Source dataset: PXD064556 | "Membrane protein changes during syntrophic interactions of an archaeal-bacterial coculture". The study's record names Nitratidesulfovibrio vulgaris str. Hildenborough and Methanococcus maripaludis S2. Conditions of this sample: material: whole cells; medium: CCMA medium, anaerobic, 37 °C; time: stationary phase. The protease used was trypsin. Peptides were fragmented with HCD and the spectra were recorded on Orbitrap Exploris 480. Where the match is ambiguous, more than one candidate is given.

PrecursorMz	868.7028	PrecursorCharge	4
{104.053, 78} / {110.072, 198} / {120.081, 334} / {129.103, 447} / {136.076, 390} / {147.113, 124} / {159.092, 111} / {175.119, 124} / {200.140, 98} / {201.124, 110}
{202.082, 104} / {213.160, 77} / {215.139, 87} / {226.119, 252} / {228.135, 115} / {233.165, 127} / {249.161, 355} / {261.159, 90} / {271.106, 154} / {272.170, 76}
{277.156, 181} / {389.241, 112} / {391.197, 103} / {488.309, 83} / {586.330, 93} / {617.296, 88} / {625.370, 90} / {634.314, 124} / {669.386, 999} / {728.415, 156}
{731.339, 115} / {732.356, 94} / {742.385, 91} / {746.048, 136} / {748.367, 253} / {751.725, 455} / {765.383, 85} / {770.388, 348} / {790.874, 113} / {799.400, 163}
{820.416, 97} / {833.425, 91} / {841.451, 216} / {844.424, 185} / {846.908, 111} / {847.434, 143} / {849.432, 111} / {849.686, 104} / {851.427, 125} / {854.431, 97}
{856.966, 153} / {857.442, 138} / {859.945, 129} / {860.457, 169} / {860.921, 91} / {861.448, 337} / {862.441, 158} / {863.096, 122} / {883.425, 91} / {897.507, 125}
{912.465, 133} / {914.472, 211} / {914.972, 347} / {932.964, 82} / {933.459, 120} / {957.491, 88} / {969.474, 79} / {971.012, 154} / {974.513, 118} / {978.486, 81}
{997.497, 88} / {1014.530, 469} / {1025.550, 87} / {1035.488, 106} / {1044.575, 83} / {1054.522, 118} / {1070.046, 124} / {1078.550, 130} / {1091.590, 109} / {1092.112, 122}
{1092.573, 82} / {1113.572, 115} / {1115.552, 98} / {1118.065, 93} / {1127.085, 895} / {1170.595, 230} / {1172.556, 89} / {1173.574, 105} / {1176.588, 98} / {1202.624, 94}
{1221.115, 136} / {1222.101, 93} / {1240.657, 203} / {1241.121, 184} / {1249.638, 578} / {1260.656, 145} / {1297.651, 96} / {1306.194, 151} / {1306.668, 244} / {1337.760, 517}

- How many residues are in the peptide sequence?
  The peptide has 31 residues.

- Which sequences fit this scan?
  - LYNSGVNILGTSPQSIDLAEDRDQFIHVLEK 99%

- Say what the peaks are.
  y1 147.113, y3 389.241, y4 488.309, y5 625.370, y14²⁺ 856.966, y15²⁺ 914.472, y16²⁺ 971.012, y17²⁺ 1014.530, y18²⁺ 1078.550, y19²⁺ 1127.085, y19³⁺ 751.725, y20²⁺ 1170.595, y21²⁺ 1221.115, y22²⁺ 1249.638, y22³⁺ 833.425, y23²⁺ 1306.194, b2 277.156, b3 391.197, b6 634.314, b7 748.367, b8 861.448, y1-H2O 129.103, y18-NH3²⁺ 1070.046, y19-H2O²⁺ 1118.065, y22-NH3²⁺ 1241.121, y23-NH3²⁺ 1297.651, b6-NH3 617.296, b7-NH3 731.339, b8-NH3 844.424, b9-NH3 957.491, b12-NH3 1202.624, a2 249.161, NI-CO internal 200.140, SI internal 201.124, NS internal 202.082, VL internal 213.160, PQ internal 226.119, NI internal 228.135, FI-CO internal 233.165, FI internal 261.159, H immonium 110.072, F immonium 120.081, Y immonium 136.076, y15²⁺ 13C 914.972

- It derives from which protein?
  Carbamoyl phosphate synthase large chain (carB, Q6LYH8, Methanococcus maripaludis), residues 662 to 692.

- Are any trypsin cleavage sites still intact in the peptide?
  missed=1; after R22.